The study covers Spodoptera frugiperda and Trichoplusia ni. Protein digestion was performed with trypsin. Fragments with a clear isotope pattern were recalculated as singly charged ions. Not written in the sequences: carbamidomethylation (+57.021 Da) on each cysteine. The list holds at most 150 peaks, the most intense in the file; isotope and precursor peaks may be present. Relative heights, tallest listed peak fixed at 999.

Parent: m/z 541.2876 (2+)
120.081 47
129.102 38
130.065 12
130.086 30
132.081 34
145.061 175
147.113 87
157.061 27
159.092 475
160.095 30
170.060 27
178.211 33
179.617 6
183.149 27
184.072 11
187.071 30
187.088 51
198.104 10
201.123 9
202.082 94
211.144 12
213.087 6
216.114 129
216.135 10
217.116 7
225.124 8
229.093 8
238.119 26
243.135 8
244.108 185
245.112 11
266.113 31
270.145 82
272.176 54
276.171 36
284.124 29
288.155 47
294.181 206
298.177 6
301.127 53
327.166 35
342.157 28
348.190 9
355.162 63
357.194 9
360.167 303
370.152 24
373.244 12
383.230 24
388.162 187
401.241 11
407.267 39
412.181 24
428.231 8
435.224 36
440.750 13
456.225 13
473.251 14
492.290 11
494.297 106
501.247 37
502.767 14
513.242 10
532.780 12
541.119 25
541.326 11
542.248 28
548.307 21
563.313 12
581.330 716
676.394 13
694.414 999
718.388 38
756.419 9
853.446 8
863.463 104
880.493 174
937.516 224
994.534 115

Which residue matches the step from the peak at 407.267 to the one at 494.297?
Peak-to-peak difference 87.030; matches serine (S), residue mass 87.032.

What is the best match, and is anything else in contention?
1. SGGWISSLFK, 99%

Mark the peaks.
{"120.08": "immonium F", "129.10": "y1-H2O", "130.09": "y1-NH3", "145.06": "b2", "147.11": "y1", "159.09": "immonium W", "160.10": "immonium W 13C", "184.07": "b3-H2O", "201.12": "internal IS", "202.08": "b3", "216.11": "internal GW-CO", "217.12": "internal GW-CO 13C", "244.11": "internal GW", "245.11": "internal GW 13C", "270.15": "internal ISS-H2O", "276.17": "y2-H2O", "288.16": "internal ISS", "294.18": "y2", "301.13": "internal GGW", "348.19": "internal SLF", "357.19": "internal GWI", "360.17": "a4", "370.15": "b4-H2O", "388.16": "b4", "401.24": "internal ISSL", "407.27": "y3", "435.22": "internal SSLF", "440.75": "y7^2", "473.25": "a5", "494.30": "y4", "501.25": "b5", "532.78": "p-NH3^2", "563.31": "y5-H2O", "581.33": "y5", "694.41": "y6", "863.46": "y7-NH3", "880.49": "y7", "937.52": "y8", "994.53": "y9"}

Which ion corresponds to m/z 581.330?
The ion y5 gives the peak at m/z 581.330; it corresponds to the last 5 residues (SSLFK), charge 1+.

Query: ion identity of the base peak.
For m/z 694.414, the assignment is y6: the last 6 residues (ISSLFK), charge 1+.

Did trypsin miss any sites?
No site was missed.

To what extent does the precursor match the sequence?
The theoretical value, m/z 541.2875, yields a relative error of +0.2 ppm.